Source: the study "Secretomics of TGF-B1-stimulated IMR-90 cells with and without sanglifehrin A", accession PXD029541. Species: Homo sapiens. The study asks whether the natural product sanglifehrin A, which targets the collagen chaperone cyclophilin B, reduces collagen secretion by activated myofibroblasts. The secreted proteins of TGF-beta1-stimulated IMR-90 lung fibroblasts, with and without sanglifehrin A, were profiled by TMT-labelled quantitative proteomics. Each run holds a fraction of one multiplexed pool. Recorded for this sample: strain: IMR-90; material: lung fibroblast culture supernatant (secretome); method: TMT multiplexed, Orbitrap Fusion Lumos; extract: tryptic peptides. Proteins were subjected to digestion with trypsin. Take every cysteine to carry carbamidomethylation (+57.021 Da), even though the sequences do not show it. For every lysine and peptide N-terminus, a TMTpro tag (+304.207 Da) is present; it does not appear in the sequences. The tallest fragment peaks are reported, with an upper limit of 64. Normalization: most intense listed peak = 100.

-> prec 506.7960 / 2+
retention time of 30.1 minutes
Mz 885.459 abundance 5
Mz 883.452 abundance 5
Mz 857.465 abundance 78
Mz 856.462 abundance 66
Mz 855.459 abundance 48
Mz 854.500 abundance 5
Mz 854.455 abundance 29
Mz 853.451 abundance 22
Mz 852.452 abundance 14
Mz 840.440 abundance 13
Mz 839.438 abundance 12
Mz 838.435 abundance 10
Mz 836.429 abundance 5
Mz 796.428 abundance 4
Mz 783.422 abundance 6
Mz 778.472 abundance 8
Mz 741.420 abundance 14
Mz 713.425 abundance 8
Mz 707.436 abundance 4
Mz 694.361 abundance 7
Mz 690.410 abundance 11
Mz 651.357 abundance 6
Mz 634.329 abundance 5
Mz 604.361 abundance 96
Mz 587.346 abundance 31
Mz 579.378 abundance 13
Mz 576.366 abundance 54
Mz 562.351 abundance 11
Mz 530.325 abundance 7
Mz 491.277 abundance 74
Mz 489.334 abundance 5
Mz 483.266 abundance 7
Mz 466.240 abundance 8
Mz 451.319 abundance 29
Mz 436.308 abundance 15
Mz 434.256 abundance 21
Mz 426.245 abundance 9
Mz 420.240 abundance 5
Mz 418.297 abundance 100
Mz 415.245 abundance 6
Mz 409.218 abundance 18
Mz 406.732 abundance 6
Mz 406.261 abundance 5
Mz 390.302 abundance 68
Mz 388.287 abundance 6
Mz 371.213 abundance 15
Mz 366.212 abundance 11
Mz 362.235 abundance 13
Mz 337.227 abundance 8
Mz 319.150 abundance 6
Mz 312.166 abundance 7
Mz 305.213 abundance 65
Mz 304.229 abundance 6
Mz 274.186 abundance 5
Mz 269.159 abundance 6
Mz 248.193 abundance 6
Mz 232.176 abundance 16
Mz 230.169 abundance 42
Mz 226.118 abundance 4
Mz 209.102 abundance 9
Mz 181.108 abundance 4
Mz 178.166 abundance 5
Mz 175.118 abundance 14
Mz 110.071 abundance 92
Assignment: GPAGPPGR
Estimated confidence: highly likely, 90%
Modified residues: only the fixed ones | Molecular formula: C38[13C]7H74N12[15N]2O12 | Calculated mass: 1011.5786 Da | Precursor error: -1.2 ppm | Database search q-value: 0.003 | From protein: Collagen alpha-1(I) chain (COL1A1, P02452)
Labelled peaks: 305.213 -> cleaved tag, 587.346 -> b4, 409.218 -> y4-NH3, 175.118 -> y1, 362.235 -> b1, 426.245 -> y4, 466.240 -> y5-NH3, 312.166 -> y3-NH3, 530.325 -> b3, 483.266 -> y5, 651.357 -> y7, 634.329 -> y7-NH3